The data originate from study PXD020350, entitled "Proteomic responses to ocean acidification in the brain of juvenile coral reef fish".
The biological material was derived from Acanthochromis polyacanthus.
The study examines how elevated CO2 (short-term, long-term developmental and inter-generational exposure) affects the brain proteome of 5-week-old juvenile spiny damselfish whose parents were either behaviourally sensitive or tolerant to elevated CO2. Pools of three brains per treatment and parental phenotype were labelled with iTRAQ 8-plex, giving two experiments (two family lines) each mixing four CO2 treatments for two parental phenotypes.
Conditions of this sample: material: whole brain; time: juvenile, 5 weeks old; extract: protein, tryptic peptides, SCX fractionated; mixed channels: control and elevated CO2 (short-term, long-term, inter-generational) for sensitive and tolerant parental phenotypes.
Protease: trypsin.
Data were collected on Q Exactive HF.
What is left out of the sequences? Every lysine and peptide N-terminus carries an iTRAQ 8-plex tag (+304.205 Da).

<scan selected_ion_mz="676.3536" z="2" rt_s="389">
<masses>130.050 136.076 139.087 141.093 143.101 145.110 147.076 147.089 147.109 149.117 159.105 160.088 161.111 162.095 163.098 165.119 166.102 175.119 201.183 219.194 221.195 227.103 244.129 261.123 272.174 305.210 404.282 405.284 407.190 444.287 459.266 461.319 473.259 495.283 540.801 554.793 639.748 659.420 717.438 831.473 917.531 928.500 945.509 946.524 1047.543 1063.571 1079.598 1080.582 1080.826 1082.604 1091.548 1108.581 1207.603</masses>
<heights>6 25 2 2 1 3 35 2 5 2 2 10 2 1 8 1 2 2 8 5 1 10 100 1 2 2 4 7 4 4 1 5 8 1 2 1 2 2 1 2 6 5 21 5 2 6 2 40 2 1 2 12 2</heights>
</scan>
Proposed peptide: RQQNNYPQ (confidence 99%)
Calculated mass: 1350.6947 Da; Mass error: -1.5 ppm; Protein: Protein lin-7 homolog (A0A3Q1FVU4); Residues: 194-201; Protein's organism: Acanthochromis polyacanthus; Measured neutral mass: 1350.693 Da; Order not shown by the fragments: none
Explained peaks: {"y2+": 244.129, "a6+": 1080.582, "y1+": 147.076, "Imm-Y": 136.076, "b5+": 945.509, "b6+": 1108.581, "y2-NH3+": 227.103, "b5++": 473.259, "y1-NH3+": 130.050, "b1+": 461.319, "b5-NH3+": 928.500, "y3+": 407.190, "b6-NH3+": 1091.548, "intact tag": 305.210, "b4+": 831.473, "b3+": 717.438, "b6++": 554.793, "int. YP": 261.123}